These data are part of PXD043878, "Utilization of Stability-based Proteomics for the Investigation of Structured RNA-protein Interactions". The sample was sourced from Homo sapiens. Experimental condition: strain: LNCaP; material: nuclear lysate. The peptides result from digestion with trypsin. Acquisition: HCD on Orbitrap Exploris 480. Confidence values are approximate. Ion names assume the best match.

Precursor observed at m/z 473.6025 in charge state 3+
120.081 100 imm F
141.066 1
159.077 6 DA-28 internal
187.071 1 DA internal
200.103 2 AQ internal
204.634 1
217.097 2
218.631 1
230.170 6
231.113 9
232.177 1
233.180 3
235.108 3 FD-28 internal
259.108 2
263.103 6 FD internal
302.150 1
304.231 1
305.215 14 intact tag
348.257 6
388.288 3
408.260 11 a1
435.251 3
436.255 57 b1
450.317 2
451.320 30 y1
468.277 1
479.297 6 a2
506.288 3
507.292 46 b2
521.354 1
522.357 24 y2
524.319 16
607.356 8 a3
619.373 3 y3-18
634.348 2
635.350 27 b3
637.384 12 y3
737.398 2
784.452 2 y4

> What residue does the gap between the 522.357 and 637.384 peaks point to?
Observed 115.027, residue mass 115.027, matched to aspartate (D).

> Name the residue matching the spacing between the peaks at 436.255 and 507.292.
Here the gap is 71.037, a match for alanine (A) with its residue mass of 71.037.

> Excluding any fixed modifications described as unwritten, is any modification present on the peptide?
Yes. Mods: a TMTpro tag on the N-terminus and a TMTpro tag on K7.

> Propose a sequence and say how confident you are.
[TMTpro]-MAQFDAK[TMTpro]
ID confidence: 0.99
Runners-up: nothing close